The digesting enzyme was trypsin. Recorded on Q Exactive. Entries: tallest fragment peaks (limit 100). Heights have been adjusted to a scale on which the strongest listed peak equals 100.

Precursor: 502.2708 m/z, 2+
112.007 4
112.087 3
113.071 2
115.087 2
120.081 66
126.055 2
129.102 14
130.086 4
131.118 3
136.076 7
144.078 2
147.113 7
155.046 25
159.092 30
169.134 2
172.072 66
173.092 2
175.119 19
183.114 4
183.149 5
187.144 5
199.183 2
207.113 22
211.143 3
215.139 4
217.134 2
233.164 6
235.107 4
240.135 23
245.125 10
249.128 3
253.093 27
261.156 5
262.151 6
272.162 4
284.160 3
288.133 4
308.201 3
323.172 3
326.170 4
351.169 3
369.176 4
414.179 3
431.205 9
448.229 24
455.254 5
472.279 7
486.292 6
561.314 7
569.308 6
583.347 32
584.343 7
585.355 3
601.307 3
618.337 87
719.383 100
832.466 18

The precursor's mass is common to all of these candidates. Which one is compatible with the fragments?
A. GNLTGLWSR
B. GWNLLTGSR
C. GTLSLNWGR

A - GNLTGLWSR.

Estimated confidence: high
Fragment annotation:
112.087,imm R-NH3
144.078,a2
155.046,b2-NH3
159.092,imm W
172.072,b2
175.119,y1
187.144,int(LT-CO)
215.139,int(LT)
245.125,y2-NH3
262.151,y2
272.162,int(LTG)
369.176,b4-NH3
431.205,y3-NH3
448.229,y3
561.314,y4
601.307,y5-NH3
618.337,y5
719.383,y6
832.466,y7